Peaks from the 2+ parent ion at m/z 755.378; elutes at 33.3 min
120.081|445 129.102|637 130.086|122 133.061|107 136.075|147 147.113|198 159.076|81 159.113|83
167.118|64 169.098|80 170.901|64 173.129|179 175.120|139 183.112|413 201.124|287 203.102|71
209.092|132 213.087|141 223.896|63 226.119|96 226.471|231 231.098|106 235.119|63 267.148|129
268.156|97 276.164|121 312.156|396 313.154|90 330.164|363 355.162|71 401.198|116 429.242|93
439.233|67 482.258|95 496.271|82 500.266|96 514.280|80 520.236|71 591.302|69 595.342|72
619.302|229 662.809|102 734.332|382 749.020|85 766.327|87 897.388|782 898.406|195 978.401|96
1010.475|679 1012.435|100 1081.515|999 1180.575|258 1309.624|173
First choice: VTEVALYDVDETR
Reliability: 99%
Mods: none
Molecular formula: C65H104N16O25
Explained intensity: 62%
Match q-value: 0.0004
Precursor neutral mass: 1508.741 Da
Residues the ladder does not order: V1-T2, D10-E11
What each peak is:
136.075,Y immonium
173.129,a2
175.120,y1
183.112,b2-H2O
201.124,b2
203.102,int TE-CO
213.087,int TE-H2O
231.098,int TE
276.164,y2
312.156,b3-H2O
330.164,b3
429.242,b4
482.258,b5-H2O
500.266,b5
520.236,y4
595.342,b6-H2O
619.302,y5
734.332,y6
897.388,y7
1010.475,y8
1081.515,y9
1180.575,y10
1309.624,y11

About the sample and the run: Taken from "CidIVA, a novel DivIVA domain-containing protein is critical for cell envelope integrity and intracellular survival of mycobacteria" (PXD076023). Sample details: organism: Mycobacterium smegmatis; material: cell lysate immunoprecipitate; treatment: anti-FLAG pull-down; time: 12 h growth. The digest was prepared with trypsin. Fragmentation by HCD; spectra measured on orbitrap.